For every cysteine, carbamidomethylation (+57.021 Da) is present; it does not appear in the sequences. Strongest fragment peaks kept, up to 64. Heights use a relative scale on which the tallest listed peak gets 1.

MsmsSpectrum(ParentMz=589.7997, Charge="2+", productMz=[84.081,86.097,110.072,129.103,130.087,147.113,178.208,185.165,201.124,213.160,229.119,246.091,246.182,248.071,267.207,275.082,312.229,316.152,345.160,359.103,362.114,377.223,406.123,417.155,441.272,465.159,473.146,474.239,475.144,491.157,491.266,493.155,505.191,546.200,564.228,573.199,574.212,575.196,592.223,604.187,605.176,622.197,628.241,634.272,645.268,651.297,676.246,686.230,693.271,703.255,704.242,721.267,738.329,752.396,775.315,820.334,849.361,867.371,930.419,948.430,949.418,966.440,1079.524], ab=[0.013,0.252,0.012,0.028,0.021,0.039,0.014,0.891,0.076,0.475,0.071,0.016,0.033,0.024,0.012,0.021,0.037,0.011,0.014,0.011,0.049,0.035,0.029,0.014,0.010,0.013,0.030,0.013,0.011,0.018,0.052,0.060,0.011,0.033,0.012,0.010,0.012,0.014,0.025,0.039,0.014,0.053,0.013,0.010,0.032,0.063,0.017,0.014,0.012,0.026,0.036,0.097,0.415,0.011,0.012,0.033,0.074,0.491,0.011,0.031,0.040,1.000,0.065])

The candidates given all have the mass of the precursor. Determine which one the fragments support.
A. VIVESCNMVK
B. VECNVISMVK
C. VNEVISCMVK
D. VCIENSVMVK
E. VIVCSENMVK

A = VIVESCNMVK.

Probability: 99%
Annotation:
147.113,y1
246.182,y2
377.223,y3
491.266,y4
651.297,y5
738.329,y6
867.371,y7
966.440,y8
1079.524,y9
213.160,b2
312.229,b3
441.272,b4
129.103,y1-H2O
130.087,y1-NH3
474.239,y4-NH3
634.272,y5-NH3
849.361,y7-H2O
948.430,y8-H2O
949.418,y8-NH3
185.165,a2
201.124,VE-CO internal
229.119,VE internal
246.091,NM internal
248.071,SC internal
275.082,CN internal
316.152,VES internal
345.160,NMV internal
362.114,SCN internal
406.123,CNM internal
491.157,ESCN internal
493.155,SCNM internal
505.191,CNMV internal
84.081,imm. K-NH3
86.097,imm. L/I